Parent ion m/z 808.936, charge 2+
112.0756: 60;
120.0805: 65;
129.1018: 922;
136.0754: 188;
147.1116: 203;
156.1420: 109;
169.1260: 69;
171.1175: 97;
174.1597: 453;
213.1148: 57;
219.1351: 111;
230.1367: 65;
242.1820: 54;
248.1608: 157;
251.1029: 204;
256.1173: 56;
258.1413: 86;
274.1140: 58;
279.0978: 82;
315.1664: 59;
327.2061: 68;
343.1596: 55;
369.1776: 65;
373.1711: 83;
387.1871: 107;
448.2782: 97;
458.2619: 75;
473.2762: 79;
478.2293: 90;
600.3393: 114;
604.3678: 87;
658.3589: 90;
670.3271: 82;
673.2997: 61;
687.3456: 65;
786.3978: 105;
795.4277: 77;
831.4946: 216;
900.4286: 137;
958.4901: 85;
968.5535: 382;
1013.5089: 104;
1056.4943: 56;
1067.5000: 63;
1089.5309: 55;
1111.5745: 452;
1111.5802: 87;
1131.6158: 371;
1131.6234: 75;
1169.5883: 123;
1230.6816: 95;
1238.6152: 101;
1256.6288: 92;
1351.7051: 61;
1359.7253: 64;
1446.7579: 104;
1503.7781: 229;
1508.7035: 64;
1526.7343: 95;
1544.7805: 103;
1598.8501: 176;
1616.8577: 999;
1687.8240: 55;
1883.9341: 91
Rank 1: IGSEVYHNLK(+27.99)SLTK, probability 90%
Formula: C72H117N19O23 | Bond coverage: 13 of 13 | Order not shown by the fragments: none
Peak annotations:
129.10  y1-H2O
136.08  Y immonium
147.11  y1
248.16  y2
258.14  b3
369.18  b4-H2O
373.17  int(GSEV)
387.19  b4
448.28  y4
458.26  int(K(+27.99)SLT)
604.37  y5
831.49  y7
900.43  b8
968.55  y8
1013.51  b9
1131.62  y9
1169.59  b10
1230.68  y10
1238.62  b11-H2O
1256.63  b11
1351.71  b12-H2O
1359.73  y11
1446.76  y12
1503.78  y13
1616.86  precursor

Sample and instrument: The digest was prepared with trypsin.